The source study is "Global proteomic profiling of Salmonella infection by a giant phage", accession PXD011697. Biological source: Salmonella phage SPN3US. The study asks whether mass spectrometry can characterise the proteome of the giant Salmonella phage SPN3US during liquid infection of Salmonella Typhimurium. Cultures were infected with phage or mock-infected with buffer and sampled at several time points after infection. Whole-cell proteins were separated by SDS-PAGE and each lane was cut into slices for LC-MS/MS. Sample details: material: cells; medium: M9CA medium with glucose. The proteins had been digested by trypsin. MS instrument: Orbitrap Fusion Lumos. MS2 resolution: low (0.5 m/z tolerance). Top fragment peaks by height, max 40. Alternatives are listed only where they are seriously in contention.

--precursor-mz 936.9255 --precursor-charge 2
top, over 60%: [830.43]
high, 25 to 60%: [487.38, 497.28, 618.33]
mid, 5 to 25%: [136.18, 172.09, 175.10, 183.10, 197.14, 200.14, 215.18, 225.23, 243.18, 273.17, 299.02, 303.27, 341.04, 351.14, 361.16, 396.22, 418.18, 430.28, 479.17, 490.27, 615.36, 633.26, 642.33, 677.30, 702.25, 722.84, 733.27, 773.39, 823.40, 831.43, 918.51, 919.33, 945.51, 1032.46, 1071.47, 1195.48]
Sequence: ELGNTYYSDPDMPSRK
Match probability: 99%
Modified residues: none
Neutral mass: 1871.836 Da
Order not fixed by the main ion series: E1-L2, G3-Y6, P13-S14, R15-K16
Ions assigned: y7 = 830.43 | y5 = 618.33 | y4 = 487.38 | b5-H2O = 497.28 | a2 = 215.18 | y9 = 1032.46 | y10 = 1195.48 | b2-H2O = 225.23 | imm Y = 136.18 | b7-H2O = 823.40 | y6 = 733.27 | b4-H2O = 396.22 | y7 isotope = 831.43 | b2 = 243.18 | y2 = 303.27 | y8 = 945.51